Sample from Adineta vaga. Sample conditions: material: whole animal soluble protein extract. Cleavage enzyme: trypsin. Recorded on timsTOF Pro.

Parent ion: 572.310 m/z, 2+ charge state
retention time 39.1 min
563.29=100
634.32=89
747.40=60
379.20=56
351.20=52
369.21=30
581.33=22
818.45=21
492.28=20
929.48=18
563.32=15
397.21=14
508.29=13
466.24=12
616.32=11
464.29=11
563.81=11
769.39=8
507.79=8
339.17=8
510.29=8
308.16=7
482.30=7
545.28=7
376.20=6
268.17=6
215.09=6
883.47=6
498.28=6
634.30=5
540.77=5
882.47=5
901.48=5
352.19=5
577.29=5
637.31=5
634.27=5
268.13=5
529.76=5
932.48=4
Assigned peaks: 268.17 (IT(-18.01)A internal); 308.16 (b3-H2O); 369.21 (a4); 379.20 (y3); 397.21 (b4); 466.24 (y4); 482.30 (a5); 492.28 (b5-H2O); 507.79 (y10++); 510.29 (b5); 545.28 (y5-H2O); 563.29 (y5); 563.32 (b6-H2O); 563.81 (precursor-NH3++); 581.33 (b6); 616.32 (y6-H2O); 634.32 (y6); 747.40 (y7); 818.45 (y8); 883.47 (y9-H2O); 901.48 (y9)
Putative peptide: EIT(-18.01)ALAPSTMK (good, 85%)
PTMs: dehydration on T3 | Elemental formula: C50H86N12O16S | Calculated monoisotopic mass: 1142.6005 Da | Share of listed intensity explained: 74% | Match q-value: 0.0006 | Residues the ladder does not order: T9-K11